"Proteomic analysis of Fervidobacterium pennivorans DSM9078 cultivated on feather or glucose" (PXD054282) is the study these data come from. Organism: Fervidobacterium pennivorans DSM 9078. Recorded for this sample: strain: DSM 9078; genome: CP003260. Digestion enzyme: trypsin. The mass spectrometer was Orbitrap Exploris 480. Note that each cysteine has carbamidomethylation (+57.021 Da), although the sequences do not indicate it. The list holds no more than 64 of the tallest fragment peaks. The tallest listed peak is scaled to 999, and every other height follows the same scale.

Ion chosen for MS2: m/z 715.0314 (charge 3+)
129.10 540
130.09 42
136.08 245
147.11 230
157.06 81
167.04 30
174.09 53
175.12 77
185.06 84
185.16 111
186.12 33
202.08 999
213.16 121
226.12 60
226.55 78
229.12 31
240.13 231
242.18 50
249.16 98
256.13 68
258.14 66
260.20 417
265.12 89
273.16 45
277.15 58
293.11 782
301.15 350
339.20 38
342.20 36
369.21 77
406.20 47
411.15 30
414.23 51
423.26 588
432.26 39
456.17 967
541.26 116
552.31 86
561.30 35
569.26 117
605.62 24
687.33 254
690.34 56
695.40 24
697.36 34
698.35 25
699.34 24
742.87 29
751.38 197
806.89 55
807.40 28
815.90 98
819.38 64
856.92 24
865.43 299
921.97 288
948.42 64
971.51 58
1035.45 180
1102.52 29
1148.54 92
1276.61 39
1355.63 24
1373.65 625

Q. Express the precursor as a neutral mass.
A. 2142.072 Da; that is (m/z − 1.00728) times 3.

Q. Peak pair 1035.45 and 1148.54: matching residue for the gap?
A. Difference 113.09, in line with leucine or isoleucine (L/I) (residue mass 113.08).

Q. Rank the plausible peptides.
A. SNVIVEKPQLSEEEEKER
Reliability: near certain, 99%

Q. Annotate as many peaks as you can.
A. 174.09 = a2; 175.12 = y1; 185.06 = b2-NH3; 185.16 = int(VI-CO); 202.08 = b2; 213.16 = int(VI); 226.12 = int(PQ); 229.12 = int(VE); 240.13 = int(EK-H2O); 258.14 = int(EK); 273.16 = a3; 301.15 = b3; 339.20 = int(PQL); 342.20 = int(IVE); 414.23 = b4; 432.26 = y3; 561.30 = y4; 687.33 = y11++; 690.34 = y5; 742.87 = y12-NH3++; 751.38 = y12++; 806.89 = y13-H2O++; 815.90 = y13++; 819.38 = y6; 856.92 = y14-NH3++; 865.43 = y14++; 921.97 = y15++; 948.42 = y7; 971.51 = y16++; 1035.45 = y8; 1148.54 = y9; 1355.63 = y11-H2O; 1373.65 = y11